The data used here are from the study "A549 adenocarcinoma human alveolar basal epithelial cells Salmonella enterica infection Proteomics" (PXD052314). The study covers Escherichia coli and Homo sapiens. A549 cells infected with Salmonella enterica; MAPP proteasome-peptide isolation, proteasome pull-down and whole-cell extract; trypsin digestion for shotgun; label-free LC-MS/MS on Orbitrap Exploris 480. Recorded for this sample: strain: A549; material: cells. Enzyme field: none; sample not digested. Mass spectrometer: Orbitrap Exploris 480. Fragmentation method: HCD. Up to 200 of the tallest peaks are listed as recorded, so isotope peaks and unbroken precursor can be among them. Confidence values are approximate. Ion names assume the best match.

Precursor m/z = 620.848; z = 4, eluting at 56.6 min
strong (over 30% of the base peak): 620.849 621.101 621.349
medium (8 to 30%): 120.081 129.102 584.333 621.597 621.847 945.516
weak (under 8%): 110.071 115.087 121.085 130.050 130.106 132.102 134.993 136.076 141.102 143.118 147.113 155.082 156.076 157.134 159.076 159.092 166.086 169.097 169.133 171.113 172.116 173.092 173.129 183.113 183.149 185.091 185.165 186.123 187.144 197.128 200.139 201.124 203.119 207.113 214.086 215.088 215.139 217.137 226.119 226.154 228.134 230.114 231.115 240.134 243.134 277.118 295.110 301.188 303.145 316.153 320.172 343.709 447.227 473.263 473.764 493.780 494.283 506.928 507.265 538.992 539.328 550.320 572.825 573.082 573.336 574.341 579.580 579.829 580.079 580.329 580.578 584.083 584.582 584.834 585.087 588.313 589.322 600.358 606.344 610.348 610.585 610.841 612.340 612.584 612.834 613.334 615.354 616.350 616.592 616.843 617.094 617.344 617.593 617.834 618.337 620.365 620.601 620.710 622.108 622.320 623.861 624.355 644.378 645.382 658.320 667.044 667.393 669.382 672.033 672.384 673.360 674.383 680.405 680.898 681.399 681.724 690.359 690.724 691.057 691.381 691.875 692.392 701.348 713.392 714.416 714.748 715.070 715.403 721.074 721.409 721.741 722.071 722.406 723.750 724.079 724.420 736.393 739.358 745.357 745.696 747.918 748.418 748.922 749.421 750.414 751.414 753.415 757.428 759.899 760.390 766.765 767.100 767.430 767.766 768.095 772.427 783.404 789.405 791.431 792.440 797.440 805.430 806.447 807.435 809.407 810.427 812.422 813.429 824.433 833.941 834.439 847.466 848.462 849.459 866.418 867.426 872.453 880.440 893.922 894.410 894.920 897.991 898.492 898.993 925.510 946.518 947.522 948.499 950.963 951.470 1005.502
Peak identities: y1 = 166.086 | y7 = 809.407 | y8 = 866.418 | y12++ = 691.381 | y13++ = 747.918 | y14++ = 805.430 | y15++ = 833.941 | y16++ = 897.991 | y19+++ = 721.074 | y20++++ = 580.079 | b2 = 320.172 | b5++ = 343.709 | b8++ = 493.780 | b9++ = 550.320 | b10++ = 623.861 | b11++ = 680.405 | b13+++ = 538.992 | y2-H2O = 277.118 | y4-H2O = 447.227 | y9-NH3 = 1005.502 | b2-NH3 = 303.145 | b5-NH3 = 669.382 | parent-H2O++++ = 616.350 | parent-NH3++++ = 616.592 | parent++++ = 620.849 | internal PIRKGD = 667.393 | imm. F = 120.081 | imm. Y = 136.076 | imm. F 13C = 121.085 | b8++ 13C = 494.283 | b13+++ 13C = 539.328 | y20++++ 13C = 580.329 | y20++++ 13C2 = 580.578 | parent-NH3++++ 13C = 616.843 | parent-NH3++++ 13C2 = 617.094 | parent-NH3++++ 13C3 = 617.344 | parent++++ 13C = 621.101 | parent++++ 13C2 = 621.349 | parent++++ 13C3 = 621.597 | y19+++ 13C = 721.409 | y19+++ 13C2 = 721.741 | y19+++ 13C3 = 722.071 | y13++ 13C = 748.418 | y13++ 13C2 = 748.922 | y13++ 13C3 = 749.421 | y15++ 13C = 834.439 | y8 13C = 867.426 | y16++ 13C = 898.492 | y16++ 13C2 = 898.993
Proposed sequence: YRPIRKGDIFLVRGGMRAVEF (prob. 99%)
Modified residues: none | Molecular formula: C113H182N34O27S | Matched intensity: 65% | Stretches of unproven order: P3-R5, V12-R13, G15-E20